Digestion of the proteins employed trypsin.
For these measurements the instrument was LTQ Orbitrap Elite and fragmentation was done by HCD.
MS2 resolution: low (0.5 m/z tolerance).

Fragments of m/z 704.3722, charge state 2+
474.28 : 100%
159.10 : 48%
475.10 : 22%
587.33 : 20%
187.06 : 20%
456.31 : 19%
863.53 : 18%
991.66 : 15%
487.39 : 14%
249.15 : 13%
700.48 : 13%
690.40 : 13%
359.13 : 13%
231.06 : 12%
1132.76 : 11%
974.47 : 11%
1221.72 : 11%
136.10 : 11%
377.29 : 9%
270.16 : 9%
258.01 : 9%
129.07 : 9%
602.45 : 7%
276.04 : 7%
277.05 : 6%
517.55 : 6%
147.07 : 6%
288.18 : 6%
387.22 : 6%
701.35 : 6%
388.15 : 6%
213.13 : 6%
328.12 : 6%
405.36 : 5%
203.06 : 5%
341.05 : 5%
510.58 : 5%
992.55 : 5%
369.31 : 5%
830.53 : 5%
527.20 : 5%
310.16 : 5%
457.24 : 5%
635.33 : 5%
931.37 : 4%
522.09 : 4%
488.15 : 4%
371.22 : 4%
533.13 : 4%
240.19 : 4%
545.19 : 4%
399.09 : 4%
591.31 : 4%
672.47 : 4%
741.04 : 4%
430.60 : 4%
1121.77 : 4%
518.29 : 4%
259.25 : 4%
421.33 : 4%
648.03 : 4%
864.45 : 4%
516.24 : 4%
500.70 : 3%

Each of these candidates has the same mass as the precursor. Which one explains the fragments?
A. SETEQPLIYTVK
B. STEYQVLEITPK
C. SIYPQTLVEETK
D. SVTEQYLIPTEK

Choice D, SVTEQYLIPTEK. Count the b and y ions that match: 3 for A, 3 for B, 4 for C and 13 for D.

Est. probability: 0.99
Matched peaks: 129.07 is y_1-H2O; 136.10 is imm(Y); 147.07 is y_1; 159.10 is a_2; 187.06 is b_2; 270.16 is b_3-H2O; 288.18 is b_3; 377.29 is y_3; 456.31 is y_4-H2O; 474.28 is y_4; 475.10 is y_4 M+1; 487.39 is y_8-H2O++; 527.20 is b_5-H2O; 545.19 is b_5; 587.33 is y_5; 690.40 is b_6-H2O; 700.48 is y_6; 701.35 is y_6 M+1; 863.53 is y_7; 864.45 is y_7 M+1; 974.47 is y_8-NH3; 991.66 is y_8; 992.55 is y_8 M+1; 1132.76 is b_10; 1221.72 is y_10